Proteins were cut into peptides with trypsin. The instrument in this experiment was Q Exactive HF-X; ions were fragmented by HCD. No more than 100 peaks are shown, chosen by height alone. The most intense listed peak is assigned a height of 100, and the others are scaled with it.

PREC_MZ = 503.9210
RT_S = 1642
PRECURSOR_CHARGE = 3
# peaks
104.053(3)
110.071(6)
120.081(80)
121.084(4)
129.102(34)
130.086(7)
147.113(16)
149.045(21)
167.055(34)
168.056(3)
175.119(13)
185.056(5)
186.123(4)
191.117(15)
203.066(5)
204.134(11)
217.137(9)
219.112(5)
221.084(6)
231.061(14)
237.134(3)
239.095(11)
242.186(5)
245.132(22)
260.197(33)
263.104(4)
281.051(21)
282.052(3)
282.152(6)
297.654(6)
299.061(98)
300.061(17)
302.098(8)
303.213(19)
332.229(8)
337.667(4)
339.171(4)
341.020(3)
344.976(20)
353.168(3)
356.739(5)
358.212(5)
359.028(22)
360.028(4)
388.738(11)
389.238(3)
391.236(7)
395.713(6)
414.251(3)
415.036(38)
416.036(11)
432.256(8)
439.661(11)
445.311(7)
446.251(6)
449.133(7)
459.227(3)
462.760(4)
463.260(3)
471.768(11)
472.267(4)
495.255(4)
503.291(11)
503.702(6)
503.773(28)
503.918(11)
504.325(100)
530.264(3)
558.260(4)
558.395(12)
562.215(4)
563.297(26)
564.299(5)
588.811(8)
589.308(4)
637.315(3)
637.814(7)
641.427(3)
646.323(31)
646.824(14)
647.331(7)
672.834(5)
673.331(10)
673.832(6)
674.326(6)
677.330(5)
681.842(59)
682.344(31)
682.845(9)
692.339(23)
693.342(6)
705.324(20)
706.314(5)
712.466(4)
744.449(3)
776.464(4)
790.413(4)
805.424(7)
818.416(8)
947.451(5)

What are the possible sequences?
FADRSQLEMEKR, probability 0.99

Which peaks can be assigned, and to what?
- M immonium, 104.053
- F immonium, 120.081
- F immonium+i, 121.084
- y(1), 175.119
- a(2), 191.117
- b(2), 219.112
- y(4)^2, 282.152
- y(2), 303.213
- y(5)-H2O^2, 337.667
- b(6)^2, 353.168
- y(3), 432.256
- precursor^3, 503.918
- y(4), 563.297
- y(4)+i, 564.299
- y(9)^2, 588.811
- y(9)^2+i, 589.308
- y(10)-H2O^2, 637.315
- y(10)-NH3^2, 637.814
- y(10)^2, 646.323
- y(10)^2+i, 646.824
- y(10)^2+2i, 647.331
- y(11)-H2O^2, 672.834
- y(11)-NH3^2, 673.331
- y(11)-NH3^2+i, 673.832
- y(11)^2, 681.842
- y(11)^2+i, 682.344
- y(11)^2+2i, 682.845
- y(5), 692.339
- y(5)+i, 693.342
- b(6), 705.324
- y(6), 805.424
- b(7), 818.416
- b(8), 947.451
Probable second peptide in the scan: DDAM(+15.99)LLKGK, 2+, precursor 503.76. Ions: y(1) 147.113, y(2) 204.134, b(2) 231.061, b(3) 302.098, y(3) 332.229, y(4) 445.311, b(4) 449.133, y(5) 558.395, b(5) 562.215, y(7) 776.464